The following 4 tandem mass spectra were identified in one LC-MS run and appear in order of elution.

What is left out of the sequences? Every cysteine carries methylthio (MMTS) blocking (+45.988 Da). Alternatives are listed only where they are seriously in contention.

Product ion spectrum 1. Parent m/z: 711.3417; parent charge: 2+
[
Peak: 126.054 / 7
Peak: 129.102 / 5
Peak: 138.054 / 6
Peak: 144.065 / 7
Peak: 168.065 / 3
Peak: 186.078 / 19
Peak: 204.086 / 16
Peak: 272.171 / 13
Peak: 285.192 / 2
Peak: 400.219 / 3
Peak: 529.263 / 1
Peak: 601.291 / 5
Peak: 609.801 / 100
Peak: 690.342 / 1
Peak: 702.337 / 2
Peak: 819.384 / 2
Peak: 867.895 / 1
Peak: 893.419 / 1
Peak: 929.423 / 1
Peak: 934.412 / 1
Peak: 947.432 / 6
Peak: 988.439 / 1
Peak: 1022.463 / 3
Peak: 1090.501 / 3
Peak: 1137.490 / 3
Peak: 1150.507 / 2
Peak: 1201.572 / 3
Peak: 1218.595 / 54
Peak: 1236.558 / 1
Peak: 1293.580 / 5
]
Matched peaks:
  272.17 y2
  690.34 y6
  819.38 y7
  934.41 y8
  1090.50 y10
  285.19 b3
  400.22 b4
  529.26 b5
  947.43 b9
  929.42 b9-18
  138.05 ox HexNAc fragment
  144.07 ox HexNAc fragment
  168.07 ox HexNAc-2H2O
  186.08 ox HexNAc-H2O
  204.09 ox HexNAc
  609.80 Y0(2+)
  1218.60 Y0
Top candidate: KGVDETTSEPR + O-linked sugar of composition HexNAc1 (+203.079 Da) (site open) [strong, 90%]

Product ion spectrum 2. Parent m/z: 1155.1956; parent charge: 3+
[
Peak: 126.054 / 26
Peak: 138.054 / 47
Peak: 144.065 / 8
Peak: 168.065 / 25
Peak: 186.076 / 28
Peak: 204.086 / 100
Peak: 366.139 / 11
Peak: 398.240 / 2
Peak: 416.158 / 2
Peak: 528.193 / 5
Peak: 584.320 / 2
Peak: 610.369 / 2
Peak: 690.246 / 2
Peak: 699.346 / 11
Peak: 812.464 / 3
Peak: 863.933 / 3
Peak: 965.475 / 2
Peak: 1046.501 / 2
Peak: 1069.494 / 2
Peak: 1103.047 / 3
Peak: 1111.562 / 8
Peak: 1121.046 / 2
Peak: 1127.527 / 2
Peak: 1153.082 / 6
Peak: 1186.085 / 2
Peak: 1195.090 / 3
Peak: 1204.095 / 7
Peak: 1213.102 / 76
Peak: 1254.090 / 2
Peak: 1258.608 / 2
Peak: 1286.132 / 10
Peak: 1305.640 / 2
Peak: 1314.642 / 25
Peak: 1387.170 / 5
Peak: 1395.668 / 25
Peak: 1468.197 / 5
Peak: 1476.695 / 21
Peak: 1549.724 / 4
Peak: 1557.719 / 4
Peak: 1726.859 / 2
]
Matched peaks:
  610.37 y5
  812.46 y7
  398.24 b4
  584.32 b5
  699.35 b6
  1069.49 b10
  1046.50 y19-17(2+)
  138.05 ox HexNAc fragment
  144.07 ox HexNAc fragment
  168.07 ox HexNAc-2H2O
  186.08 ox HexNAc-H2O
  204.09 ox HexNAc
  366.14 ox HexHexNAc
  528.19 ox Hex2HexNAc
  1111.56 Y0(2+)
  1213.10 Y1(2+)
  1286.13 Y1+Fuc(2+)
  1314.64 Y2(2+)
  1395.67 Y3(2+)
  1476.70 Y4(2+)
  1557.72 Y5(2+)
  416.16 int(NWD)
Top candidate: IAVNWDPSADQN(+1241.45)VTTHLNVK [strong, 90%]
Error: -0.7 ppm; Share of listed intensity explained: 84%; Bonds covered: 6 of 19; Organism: Heligmosomoides polygyrus

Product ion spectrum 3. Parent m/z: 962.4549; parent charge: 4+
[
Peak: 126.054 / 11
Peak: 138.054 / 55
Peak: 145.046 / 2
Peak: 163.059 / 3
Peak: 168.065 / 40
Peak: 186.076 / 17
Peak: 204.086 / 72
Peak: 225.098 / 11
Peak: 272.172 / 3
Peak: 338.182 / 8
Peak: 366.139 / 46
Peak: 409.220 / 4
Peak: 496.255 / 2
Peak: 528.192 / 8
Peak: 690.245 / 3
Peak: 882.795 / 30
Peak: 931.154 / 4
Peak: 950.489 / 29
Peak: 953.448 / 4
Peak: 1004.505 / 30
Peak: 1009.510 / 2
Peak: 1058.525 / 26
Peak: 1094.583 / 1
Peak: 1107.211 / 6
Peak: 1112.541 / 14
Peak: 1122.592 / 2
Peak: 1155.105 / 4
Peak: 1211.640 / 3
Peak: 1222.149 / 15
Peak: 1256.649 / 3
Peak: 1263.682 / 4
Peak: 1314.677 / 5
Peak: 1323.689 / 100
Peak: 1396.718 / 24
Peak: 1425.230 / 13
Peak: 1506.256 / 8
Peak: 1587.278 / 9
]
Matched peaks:
  272.17 y2
  1094.58 y9
  225.10 b2
  338.18 b3
  409.22 b4
  496.26 b5
  1009.51 b11
  1122.59 b12
  138.05 ox HexNAc fragment
  168.07 ox HexNAc-2H2O
  186.08 ox HexNAc-H2O
  204.09 ox HexNAc
  366.14 ox HexHexNAc
  528.19 ox Hex2HexNAc
  882.80 Y1(3+)
  950.49 Y2(3+)
  1004.51 Y3(3+)
  1058.53 Y4(3+)
  1112.54 Y5(3+)
  1222.15 Y0(2+)
  1323.69 Y1(2+)
  1396.72 Y1+Fuc(2+)
  1425.23 Y2(2+)
  1506.26 Y3(2+)
  1587.28 Y4(2+)
Top candidate: SHIASGTGGQIIN(+1403.51)LTSEYITKPR [strong, 90%]
Error: -0.9 ppm; Share of listed intensity explained: 92%; Bonds covered: 8 of 22; Organism: Heligmosomoides polygyrus

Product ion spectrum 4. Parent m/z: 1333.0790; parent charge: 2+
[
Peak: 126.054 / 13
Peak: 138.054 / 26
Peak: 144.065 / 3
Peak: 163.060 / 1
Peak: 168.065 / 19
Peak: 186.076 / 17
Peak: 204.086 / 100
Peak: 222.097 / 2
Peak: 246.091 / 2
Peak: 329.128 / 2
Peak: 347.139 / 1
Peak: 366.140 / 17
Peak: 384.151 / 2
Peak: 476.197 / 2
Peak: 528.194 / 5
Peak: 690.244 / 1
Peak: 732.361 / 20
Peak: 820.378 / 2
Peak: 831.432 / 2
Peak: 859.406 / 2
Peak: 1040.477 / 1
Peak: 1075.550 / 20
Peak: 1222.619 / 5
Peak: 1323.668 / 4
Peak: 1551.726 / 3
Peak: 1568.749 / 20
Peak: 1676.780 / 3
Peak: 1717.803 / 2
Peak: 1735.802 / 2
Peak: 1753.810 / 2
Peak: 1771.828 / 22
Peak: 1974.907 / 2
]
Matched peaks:
  732.36 y6
  831.43 y7
  1075.55 y9
  1222.62 y10
  1323.67 y11
  246.09 b2
  347.14 b3
  329.13 b3-18
  476.20 b4-18
  820.38 b7-17
  138.05 ox HexNAc fragment
  144.07 ox HexNAc fragment
  168.07 ox HexNAc-2H2O
  186.08 ox HexNAc-H2O
  204.09 ox HexNAc
  366.14 ox HexHexNAc
  528.19 ox Hex2HexNAc
  1568.75 Y0
  1771.83 Y1
  1974.91 Y2
Top candidate: N(+1095.40)MTFPFVPIMEDK as its M+1 isotope [strong, 90%]
Share of listed intensity explained: 90%; Bonds covered: 5 of 12; Organism: Heligmosomoides polygyrus

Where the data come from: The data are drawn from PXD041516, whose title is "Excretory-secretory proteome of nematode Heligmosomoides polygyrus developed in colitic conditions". Sample from Heligmosomoides polygyrus bakeri. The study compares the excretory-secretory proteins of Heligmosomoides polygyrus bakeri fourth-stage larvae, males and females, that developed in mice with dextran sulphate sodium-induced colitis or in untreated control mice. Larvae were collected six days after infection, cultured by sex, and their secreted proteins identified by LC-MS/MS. Recorded for this sample: material: excretory-secretory products; time: L4 stage (6 days post infection). Peptides were generated by digestion with trypsin. The peptides were measured on LTQ Orbitrap Elite.